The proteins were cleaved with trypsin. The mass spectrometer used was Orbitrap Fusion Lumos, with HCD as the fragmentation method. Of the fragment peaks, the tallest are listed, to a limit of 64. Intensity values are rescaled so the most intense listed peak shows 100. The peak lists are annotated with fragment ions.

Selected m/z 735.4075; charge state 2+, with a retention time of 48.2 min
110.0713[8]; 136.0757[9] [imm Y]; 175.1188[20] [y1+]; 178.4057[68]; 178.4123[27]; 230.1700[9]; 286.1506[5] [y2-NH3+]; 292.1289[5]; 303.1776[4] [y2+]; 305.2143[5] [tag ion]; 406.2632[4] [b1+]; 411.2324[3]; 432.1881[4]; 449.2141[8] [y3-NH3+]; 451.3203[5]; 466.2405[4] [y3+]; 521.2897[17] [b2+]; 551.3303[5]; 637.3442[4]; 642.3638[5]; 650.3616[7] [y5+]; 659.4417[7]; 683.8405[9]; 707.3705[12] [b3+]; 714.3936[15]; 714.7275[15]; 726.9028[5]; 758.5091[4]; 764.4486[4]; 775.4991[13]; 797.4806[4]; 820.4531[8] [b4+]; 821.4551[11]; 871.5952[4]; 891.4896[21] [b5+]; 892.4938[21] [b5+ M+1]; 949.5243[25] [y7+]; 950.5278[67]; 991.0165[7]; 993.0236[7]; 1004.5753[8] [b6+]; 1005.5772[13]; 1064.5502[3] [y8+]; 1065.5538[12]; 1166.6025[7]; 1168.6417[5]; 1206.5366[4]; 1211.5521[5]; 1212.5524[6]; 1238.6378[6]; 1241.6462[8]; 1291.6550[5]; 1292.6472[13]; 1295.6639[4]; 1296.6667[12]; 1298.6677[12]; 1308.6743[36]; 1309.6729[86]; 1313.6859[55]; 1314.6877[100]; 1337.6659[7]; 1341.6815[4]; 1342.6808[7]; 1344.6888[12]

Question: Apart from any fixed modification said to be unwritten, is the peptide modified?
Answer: Yes, the following: a TMTpro tag on the N-terminus.

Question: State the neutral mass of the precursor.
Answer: The neutral mass is 1468.800 Da, from (m/z − 1.00728) × 2.

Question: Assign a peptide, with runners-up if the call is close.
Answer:
- [TMTpro]-TDWIAIYQR, 99%

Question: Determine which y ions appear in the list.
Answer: y1, y2, y3, y5, y7 and y8.

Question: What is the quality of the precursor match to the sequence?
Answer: The error is +0.4 ppm, given a calculated m/z of 735.4072.

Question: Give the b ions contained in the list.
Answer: b1, b2, b3, b4, b5 and b6.

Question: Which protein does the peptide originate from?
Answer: cAMP-dependent protein kinase catalytic subunit alpha (PRKACA, P17612), residues 301 to 309; it is shared, with other genes numbering 1.